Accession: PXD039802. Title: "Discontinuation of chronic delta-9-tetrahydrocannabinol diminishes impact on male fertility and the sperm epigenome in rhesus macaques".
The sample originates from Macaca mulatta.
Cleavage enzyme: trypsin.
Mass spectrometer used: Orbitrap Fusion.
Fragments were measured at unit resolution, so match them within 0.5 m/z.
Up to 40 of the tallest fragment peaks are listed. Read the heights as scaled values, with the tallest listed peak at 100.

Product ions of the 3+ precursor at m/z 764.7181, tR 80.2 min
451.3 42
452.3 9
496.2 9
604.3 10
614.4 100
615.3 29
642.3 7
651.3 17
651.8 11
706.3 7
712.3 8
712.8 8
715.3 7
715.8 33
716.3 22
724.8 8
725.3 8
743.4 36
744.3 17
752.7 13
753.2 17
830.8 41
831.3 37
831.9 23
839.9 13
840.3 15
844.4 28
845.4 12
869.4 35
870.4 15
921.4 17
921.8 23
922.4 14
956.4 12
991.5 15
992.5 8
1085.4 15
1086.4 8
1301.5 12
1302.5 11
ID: [TMTpro]-LC[Carbamidomethyl]AGYSEN[Deamidated]TFTEYK[TMTpro]
Estimated probability: 0.95
Mods: a TMTpro tag on the N-terminus, carbamidomethylation on C2, deamidation on N8 and a TMTpro tag on K14
Formula: C90[13C]14H156N18[15N]4O33S
Cleavages seen: 9 of 13
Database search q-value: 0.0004
Protein match: Vitamin D-binding protein (GC, F6WR51)
Location: 422-435
Organism: Macaca mulatta
Precursor neutral mass: 2291.132 Da
Peaks accounted for:
451.3,y1
452.3,y1 isotope
496.2,y5(2+)
604.3,y7(2+)
614.4,y2
615.3,y2 isotope
642.3,b9-18(2+)
651.3,b9(2+)
706.3,b4
712.3,y9(2+)
715.8,b10-18(2+)
724.8,b10(2+)
743.4,y3
744.3,y3 isotope
830.8,b12-18(2+)
840.3,b12(2+)
844.4,y4
845.4,y4 isotope
869.4,b5
870.4,b5 isotope
921.8,b13(2+)
956.4,b6
991.5,y5
992.5,y5 isotope
1085.4,b7
1086.4,b7 isotope
1301.5,b9
1302.5,b9 isotope